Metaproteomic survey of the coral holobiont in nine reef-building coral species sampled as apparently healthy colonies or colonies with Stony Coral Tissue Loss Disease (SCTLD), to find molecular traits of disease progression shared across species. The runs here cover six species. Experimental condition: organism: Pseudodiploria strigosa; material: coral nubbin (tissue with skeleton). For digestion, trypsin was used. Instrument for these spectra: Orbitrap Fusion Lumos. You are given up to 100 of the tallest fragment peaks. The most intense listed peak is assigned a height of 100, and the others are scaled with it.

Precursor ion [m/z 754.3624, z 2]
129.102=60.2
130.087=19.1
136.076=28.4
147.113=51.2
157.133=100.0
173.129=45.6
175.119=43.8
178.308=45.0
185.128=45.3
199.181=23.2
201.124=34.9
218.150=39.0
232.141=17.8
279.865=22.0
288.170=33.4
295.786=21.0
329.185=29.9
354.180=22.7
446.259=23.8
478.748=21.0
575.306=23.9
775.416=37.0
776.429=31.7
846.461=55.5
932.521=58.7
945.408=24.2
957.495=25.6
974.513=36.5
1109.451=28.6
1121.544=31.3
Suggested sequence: AIDSM(+15.99)QASLEVEAK
How sure: tentative
Alternative assignments: ALDSM(+15.99)QASLEVEAK, doubtful
The sequence fits with Ile and with Leu.
Assignments, taking the likeliest candidate: 129.102 y1-H2O, 130.087 y1-NH3, 147.113 y1, 157.133 a2, 185.128 b2, 201.124 y2-NH3, 218.150 y2, 329.185 y3-H2O, 446.259 y4, 478.748 y9-H2O^2, 575.306 y5, 775.416 y7, 846.461 y8, 957.495 y9-NH3, 974.513 y9, 1121.544 y10